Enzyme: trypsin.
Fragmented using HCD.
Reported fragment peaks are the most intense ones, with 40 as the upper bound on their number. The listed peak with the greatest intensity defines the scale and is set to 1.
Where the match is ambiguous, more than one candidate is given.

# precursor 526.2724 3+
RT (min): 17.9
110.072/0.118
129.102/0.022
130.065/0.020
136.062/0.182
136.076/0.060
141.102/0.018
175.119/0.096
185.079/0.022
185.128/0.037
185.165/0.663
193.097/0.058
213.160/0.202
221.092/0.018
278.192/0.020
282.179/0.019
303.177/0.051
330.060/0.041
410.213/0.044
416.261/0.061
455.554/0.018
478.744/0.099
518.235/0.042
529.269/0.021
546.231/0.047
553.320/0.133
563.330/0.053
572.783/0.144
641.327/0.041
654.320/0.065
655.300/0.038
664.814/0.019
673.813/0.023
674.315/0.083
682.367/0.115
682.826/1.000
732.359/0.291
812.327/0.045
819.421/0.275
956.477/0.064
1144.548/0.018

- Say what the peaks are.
  175.119 is y1, 303.177 is y2, 416.261 is y3, 553.320 is y4, 682.367 is y5, 819.421 is y6, 410.213 is y6^2, 956.477 is y7, 478.744 is y7^2, 529.269 is y8^2, 572.783 is y9^2, 654.320 is y10^2, 682.826 is y11^2, 455.554 is y11^3, 732.359 is y12^2, 213.160 is b2, 673.813 is y11-H2O^2, 674.315 is y11-NH3^2, 185.165 is a2, 193.097 is int(GY-CO), 221.092 is int(GY), 110.072 is immonium H, 136.076 is immonium Y

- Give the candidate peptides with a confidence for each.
  IVGYSTHHEHLQR (confidence 0.99)